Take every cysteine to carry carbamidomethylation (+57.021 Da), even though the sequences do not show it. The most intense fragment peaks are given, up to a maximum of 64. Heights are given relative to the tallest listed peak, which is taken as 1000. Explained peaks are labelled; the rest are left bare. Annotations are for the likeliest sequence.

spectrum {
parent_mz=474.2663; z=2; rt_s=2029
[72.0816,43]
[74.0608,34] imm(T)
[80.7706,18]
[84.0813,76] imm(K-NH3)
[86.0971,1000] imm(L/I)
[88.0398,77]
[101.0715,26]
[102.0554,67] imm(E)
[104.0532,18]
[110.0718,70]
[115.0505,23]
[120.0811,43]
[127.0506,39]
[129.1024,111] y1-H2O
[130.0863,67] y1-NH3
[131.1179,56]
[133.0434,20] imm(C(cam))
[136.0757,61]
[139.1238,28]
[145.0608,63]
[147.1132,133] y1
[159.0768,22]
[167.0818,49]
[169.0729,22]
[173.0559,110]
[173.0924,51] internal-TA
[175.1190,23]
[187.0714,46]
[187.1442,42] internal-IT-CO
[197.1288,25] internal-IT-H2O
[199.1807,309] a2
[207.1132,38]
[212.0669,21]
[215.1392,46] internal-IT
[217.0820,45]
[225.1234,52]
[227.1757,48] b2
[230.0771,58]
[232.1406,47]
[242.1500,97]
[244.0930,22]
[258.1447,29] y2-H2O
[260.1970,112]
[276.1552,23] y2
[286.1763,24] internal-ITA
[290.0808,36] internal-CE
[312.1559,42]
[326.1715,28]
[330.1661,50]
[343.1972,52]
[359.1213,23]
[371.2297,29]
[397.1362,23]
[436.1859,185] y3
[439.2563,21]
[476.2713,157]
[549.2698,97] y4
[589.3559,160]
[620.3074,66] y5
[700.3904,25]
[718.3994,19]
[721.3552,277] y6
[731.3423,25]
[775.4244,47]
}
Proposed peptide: LITAICEK
Confidence: 99%
Alternatives: none
Modifications: only the fixed ones
Elemental formula: C41H74N10O13S
Explained intensity: 58%
Cleavages seen: 6 of 7
Order not shown by the fragments: none
Likely co-fragmented peptide: DGGELSEIK [z=2] - 173.0559 b2 | 230.0771 b3 | 260.1970 y2 | 359.1213 b4 | 476.2713 y4 | 589.3559 y5 | 718.3994 y6 | 775.4244 y7

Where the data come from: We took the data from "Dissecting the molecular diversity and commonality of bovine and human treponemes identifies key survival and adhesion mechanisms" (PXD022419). Sample details: organism: Treponema phagedenis; material: cell pellet. Protease for the digest: trypsin. Instrument for these spectra: Q Exactive.